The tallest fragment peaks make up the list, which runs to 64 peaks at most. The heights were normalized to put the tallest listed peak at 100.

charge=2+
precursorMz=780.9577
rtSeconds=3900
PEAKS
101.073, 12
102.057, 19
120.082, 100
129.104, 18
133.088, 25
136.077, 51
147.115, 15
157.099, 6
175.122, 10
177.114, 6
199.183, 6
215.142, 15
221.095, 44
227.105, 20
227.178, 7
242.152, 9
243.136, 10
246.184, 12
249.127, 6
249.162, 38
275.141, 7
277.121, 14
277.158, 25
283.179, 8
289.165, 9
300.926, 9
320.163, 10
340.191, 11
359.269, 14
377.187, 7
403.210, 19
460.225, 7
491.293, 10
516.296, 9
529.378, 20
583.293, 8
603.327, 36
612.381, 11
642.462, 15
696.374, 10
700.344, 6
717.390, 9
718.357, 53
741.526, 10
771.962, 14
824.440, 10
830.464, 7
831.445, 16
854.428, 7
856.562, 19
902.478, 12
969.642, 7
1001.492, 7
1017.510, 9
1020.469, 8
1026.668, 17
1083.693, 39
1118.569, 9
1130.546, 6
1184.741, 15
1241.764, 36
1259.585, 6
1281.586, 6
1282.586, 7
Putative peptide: YGVGTGGLDVIGLLVK
P(correct): 90%
Not ruled out: -
Formula: C72H121N17O21
Calculated monoisotopic mass: 1559.8923 Da
Precursor mass error: +5.5 ppm
Share of listed intensity explained: 37%
Bond coverage: 13 of 15
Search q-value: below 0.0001
Residues whose order the peaks leave open: Y1-G2, G12-L13
Peak labels: 129.10 y1-18, 136.08 immonium Y, 147.12 y1, 221.10 b2, 246.18 y2, 320.16 b3, 359.27 y3, 377.19 b4, 460.23 b5-18, 529.38 y5, 612.38 y13-18^2, 642.46 y6, 741.53 y7, 771.96 precursor-18^2, 856.56 y8, 969.64 y9, 1026.67 y10, 1083.69 y11, 1184.74 y12, 1241.76 y13

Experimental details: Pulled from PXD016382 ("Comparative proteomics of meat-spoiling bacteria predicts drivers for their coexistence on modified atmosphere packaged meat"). Conditions of this sample: material: bacterial cells; medium: meat simulation medium; time: exponential growth phase. For digestion, trypsin was used. Mass spectrometer Q Exactive HF-X, fragmentation HCD.